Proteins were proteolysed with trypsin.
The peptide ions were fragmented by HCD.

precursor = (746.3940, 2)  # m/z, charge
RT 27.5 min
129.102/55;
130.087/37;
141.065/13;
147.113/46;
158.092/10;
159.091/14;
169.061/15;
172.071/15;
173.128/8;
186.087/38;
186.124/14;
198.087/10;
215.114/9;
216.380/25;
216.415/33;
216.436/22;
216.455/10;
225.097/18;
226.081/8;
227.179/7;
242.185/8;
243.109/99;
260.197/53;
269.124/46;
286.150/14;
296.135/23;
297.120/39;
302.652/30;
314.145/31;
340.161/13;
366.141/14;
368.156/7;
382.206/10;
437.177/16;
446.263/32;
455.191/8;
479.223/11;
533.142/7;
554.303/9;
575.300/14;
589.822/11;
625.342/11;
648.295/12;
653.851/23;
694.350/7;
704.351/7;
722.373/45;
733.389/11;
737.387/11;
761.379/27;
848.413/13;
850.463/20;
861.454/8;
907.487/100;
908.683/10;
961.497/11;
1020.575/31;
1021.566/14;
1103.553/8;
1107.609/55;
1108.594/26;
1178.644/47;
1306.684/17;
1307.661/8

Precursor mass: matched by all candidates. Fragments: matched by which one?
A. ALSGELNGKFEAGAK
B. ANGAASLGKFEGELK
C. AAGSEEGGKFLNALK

B = ANGAASLGKFEGELK. Matches among the b and y ions: 2 for A, 19 for B and 2 for C.

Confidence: 98%
Ion assignments: 129.102 (y1-H2O+), 130.087 (y1-NH3+), 147.113 (y1+), 158.092 (a2+), 169.061 (b2-NH3+), 172.071 (internal NG), 186.087 (b2+), 186.124 (internal GK), 215.114 (a3+), 225.097 (b3-H2O+), 226.081 (b3-NH3+), 242.185 (y2-H2O+), 243.109 (b3+), 260.197 (y2+), 286.150 (a4+), 296.135 (b4-H2O+), 297.120 (b4-NH3+), 314.145 (b4+), 368.156 (b5-NH3+), 446.263 (y4+), 455.191 (b6-NH3+), 554.303 (y10++), 575.300 (y5+), 589.822 (y11++), 625.342 (y12++), 653.851 (y13++), 704.351 (y6-H2O+), 722.373 (y6+), 737.387 (p-H2O++), 850.463 (y7+), 907.487 (y8+), 1020.575 (y9+), 1103.553 (b12+), 1107.609 (y10+), 1178.644 (y11+), 1306.684 (y13+)